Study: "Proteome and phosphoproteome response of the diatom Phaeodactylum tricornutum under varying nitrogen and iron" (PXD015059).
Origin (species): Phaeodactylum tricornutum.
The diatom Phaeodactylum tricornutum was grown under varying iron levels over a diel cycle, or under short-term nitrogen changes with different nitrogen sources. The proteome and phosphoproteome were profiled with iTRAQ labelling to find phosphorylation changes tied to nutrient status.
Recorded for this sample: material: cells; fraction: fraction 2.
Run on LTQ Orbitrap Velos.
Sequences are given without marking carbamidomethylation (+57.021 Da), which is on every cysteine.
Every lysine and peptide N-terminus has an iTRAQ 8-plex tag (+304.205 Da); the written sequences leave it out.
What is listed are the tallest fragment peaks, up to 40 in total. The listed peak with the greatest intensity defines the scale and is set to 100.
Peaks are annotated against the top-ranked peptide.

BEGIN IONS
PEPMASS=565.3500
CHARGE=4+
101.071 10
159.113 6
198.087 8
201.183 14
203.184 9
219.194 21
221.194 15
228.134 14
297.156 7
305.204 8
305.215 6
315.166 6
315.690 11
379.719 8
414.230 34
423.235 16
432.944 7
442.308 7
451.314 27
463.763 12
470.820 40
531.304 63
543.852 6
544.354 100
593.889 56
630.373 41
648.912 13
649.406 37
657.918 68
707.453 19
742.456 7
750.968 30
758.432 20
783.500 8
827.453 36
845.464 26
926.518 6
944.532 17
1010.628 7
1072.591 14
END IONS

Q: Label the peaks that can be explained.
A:
  451.31 y1 +K
  442.31 y2++ +K
  470.82 y3++ +G
  544.35 y4++ +F
  593.89 y5++ +V
  657.92 y6++ +Q
  707.45 y7++ +V
  750.97 y8++ +S
  531.30 b2 +PE
  630.37 b3 +V
  758.43 b4 +Q
  845.46 b5 +S
  944.53 b6 +V
  1072.59 b7 +Q
  649.41 y6-NH3++
  742.46 y8-NH3++
  827.45 b5-H2O
  926.52 b6-H2O
  228.13 VQ internal
  297.16 VQS-H2O internal
  315.17 VQS internal
  414.23 VQSV internal
  101.07 imm. Q
  305.22 intact tag

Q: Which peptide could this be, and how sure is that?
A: PEVQSVQVFGKK [99%]

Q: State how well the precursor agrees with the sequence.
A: Theoretical m/z = 565.3463, thus error = +6.5 ppm.

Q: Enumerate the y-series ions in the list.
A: y1, y2, y3, y4, y5, y6, y7 and y8.

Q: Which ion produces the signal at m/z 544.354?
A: The ion observed at m/z 544.354 is y4++. It represents the last 4 residues (FGKK), charge 2+.